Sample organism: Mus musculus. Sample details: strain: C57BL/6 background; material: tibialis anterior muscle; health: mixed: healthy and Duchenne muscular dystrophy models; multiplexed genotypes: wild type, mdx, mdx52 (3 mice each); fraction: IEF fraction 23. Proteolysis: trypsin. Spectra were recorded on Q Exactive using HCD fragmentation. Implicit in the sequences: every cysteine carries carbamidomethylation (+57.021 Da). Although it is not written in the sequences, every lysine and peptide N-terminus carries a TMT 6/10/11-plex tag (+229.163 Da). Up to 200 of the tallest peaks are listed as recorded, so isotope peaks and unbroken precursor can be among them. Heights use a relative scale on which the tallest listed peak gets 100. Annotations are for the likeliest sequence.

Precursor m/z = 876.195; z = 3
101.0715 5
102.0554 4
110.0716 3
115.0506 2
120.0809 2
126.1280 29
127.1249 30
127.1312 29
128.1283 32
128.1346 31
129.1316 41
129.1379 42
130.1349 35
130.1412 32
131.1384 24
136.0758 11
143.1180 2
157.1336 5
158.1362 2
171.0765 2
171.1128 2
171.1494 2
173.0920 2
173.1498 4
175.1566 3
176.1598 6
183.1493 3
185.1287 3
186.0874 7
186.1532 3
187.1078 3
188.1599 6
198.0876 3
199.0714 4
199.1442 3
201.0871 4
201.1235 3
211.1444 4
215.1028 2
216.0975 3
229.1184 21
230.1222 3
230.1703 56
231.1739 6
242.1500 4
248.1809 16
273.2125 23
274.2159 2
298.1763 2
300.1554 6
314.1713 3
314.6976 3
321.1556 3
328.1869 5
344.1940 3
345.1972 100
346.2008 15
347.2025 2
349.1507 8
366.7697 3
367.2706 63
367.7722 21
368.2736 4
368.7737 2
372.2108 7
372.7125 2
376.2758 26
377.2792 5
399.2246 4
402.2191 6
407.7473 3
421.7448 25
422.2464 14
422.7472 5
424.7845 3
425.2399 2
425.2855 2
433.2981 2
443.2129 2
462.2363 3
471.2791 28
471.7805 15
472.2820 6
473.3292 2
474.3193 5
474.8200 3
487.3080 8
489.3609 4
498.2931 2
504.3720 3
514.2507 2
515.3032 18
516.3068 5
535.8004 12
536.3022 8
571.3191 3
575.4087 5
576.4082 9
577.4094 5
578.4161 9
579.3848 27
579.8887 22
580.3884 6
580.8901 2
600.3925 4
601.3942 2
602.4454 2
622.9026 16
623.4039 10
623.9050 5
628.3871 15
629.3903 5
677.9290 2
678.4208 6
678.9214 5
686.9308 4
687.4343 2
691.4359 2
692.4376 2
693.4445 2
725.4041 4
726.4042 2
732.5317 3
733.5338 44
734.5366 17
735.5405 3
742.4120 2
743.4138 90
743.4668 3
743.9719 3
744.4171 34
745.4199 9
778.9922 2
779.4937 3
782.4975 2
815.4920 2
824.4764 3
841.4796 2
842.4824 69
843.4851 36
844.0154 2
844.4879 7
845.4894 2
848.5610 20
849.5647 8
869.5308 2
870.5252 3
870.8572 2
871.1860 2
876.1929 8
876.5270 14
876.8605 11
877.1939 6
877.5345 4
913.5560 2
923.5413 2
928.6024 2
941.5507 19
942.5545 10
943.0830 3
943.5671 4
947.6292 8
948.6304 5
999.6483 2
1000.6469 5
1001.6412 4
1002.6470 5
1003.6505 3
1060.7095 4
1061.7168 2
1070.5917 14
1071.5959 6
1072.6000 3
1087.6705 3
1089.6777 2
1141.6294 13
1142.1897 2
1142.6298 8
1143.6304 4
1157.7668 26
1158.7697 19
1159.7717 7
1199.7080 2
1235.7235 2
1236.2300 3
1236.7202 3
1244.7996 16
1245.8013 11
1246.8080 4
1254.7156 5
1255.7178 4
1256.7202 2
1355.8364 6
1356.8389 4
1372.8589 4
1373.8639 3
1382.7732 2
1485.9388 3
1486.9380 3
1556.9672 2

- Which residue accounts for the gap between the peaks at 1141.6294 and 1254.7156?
  The interval measures 113.0862 and matches leucine or isoleucine (L/I), residue mass 113.0841.

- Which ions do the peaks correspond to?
  345.20 b1; 743.41 b5; 842.48 b6; 367.27 y2++; 230.17 tag ion; 733.53 y2; 129.14 reporter; 129.13 reporter; 843.49 b6 isotope; 130.13 reporter; 744.42 b5 isotope; 128.13 reporter; 130.14 reporter; 128.13 reporter; 127.12 reporter; 126.13 reporter; 127.13 reporter; 579.38 y6++; 376.28 y1; 1157.77 y6; 131.14 reporter; 579.89 y6++ isotope; 367.77 y2++ isotope; 229.12 internal LD; 848.56 y3; 941.55 b7; 1158.77 y6 isotope; 515.30 b3; 734.54 y2 isotope; 622.90 y7++; 1244.80 y7; 628.39 b4; 346.20 b1 isotope; 1070.59 b8; 876.53 precursor+++ isotope; 1141.63 b9; 876.86 precursor+++ 2nd isotope; 1245.80 y7 isotope; 942.55 b7 isotope; 623.40 y7++ isotope; 745.42 b5 2nd isotope; 947.63 y4; 876.19 precursor+++; 849.56 y3 isotope; 1142.63 b9 isotope; 487.31 a3; 1159.77 y6 2nd isotope; 844.49 b6 2nd isotope; 300.16 internal VEA; 1071.60 b8 isotope; 402.22 b2; 1355.84 y8-NH3; 877.19 precursor+++ 3rd isotope; 678.42 y8-NH3++; 580.39 y6++ 2nd isotope; 231.17 tag ion isotope; 101.07 imm Q; 516.31 b3 isotope; 474.32 y4++; 629.39 b4 isotope; 1254.72 b10; 377.28 y1 isotope; 678.92 y8-NH3++ isotope; 157.13 internal AL-CO; 328.19 internal LDV; 948.63 y4 isotope; 623.91 y7++ 2nd isotope; 1255.72 b10 isotope; 1246.81 y7 2nd isotope; 1372.86 y8; 242.15 internal LQ; 399.22 internal GLLD; 686.93 y8++; 102.06 imm E; 1356.84 y8-NH3 isotope; 211.14 internal PL; 201.09 internal EA; 1060.71 y5; 1143.63 b9 2nd isotope; 368.27 y2++ 2nd isotope; 725.40 b5-H2O; 600.39 a4; 199.14 internal VV; 183.15 internal PL-CO; 187.11 internal DV-CO; 314.17 internal DVV; 1373.86 y8 isotope; 424.78 y3++; 743.47 y9++; 198.09 internal QS-H2O; 735.54 y2 2nd isotope; 779.49 y10++ isotope; 185.13 internal AL; 1072.60 b8 2nd isotope; 201.12 internal LD-CO; 870.53 precursor-NH3+++; 230.12 internal LD isotope; 743.97 y9++ isotope; 824.48 b6-H2O; 474.82 y4++ isotope; 1485.94 y9; 1486.94 y9 isotope; 216.10 internal QS; 687.43 y8++ isotope; 782.50 internal PLVDK; 913.56 a7; 171.15 internal VV-CO; 677.93 y8-H2O++; 143.12 internal GL-CO; 347.20 b1 2nd isotope; 173.09 internal EA-CO; 425.29 y3++ isotope; 1061.72 y5 isotope; 870.86 precursor-NH3+++ isotope; 425.24 internal PLVD; 923.54 b7-H2O; 171.11 internal GL; 215.10 internal DV; 726.40 b5-H2O isotope; 298.18 internal SPL; 601.39 a4 isotope; 1382.77 b11; 1556.97 y10; 443.21 internal DVVE; 580.89 y6++ 3rd isotope; 871.19 precursor-NH3+++ 2nd isotope; 1256.72 b10 2nd isotope; 368.77 y2++ 3rd isotope; 845.49 b6 3rd isotope; 778.99 y10++

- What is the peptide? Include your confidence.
  1. DGLLDVVEALQSPLVDKK (confidence 0.99)

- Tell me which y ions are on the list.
  y1, y2, y3, y4, y5, y6, y7, y8, y9 and y10.

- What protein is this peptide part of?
  Acyl-coenzyme A thioesterase 2, mitochondrial (Acot2, Q9QYR9), residues 328 to 345.

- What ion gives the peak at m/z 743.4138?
  Assignment for m/z 743.4138: b5, i.e. the first 5 residues (DGLLD), charge 1+.